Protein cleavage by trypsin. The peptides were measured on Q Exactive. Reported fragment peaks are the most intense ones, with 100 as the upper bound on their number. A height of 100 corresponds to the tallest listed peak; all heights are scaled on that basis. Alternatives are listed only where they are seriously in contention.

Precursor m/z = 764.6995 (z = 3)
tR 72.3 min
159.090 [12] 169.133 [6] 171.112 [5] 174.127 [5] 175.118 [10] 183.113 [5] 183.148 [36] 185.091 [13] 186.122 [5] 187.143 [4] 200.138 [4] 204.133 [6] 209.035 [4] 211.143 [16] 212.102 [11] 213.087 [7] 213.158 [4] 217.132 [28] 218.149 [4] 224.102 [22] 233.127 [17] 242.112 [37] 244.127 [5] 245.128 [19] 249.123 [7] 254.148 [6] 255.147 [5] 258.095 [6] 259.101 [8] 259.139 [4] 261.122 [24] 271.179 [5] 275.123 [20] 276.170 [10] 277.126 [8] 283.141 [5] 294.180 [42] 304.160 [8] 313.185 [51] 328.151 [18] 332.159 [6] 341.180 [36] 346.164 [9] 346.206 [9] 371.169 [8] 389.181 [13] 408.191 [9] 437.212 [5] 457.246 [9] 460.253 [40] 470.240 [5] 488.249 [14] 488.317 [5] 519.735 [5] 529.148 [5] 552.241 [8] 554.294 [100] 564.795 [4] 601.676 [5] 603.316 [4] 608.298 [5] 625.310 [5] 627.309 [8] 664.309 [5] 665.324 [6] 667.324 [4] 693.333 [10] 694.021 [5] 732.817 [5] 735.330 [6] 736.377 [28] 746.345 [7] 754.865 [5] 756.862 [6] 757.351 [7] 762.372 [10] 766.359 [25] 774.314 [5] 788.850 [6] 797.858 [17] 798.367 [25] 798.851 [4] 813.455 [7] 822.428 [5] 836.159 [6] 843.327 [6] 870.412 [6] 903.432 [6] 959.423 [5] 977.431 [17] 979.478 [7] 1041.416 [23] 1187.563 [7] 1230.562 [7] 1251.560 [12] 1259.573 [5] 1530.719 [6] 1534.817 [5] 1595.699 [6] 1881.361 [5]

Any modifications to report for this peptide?
Yes. Modification entry: oxidation on M14.

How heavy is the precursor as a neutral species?
2291.077 Da, obtained as 3 × (m/z − 1.00728).

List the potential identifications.
FPSGVPIPTHTDQM(+15.99)VDPYFK
Assignment confidence: 99%
Alternative assignments: -

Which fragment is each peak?
a(2)+ 217.132, internal PSG-H2O 224.102, internal PSG 242.112, internal SGV 244.127, b(2)+ 245.128, internal GVP 254.148, y(2)-H2O+ 276.170, y(2)+ 294.180, a(3)+ 304.160, b(3)+ 332.159, internal PSGV 341.180, b(4)-H2O+ 371.169, b(4)+ 389.181, internal PYF 408.191, internal PTHT 437.212, y(3)+ 457.246, a(5)+ 460.253, b(5)-H2O+ 470.240, b(5)+ 488.249, internal PTHTD 552.241, y(4)+ 554.294, b(12)++ 625.310, y(13)-H2O++ 788.850, y(13)++ 797.858, y(13)++ M+1 798.367, y(8)-CH4SO+ 979.478, y(13)-CH4SO+ 1530.719

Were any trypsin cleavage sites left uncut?
No missed sites.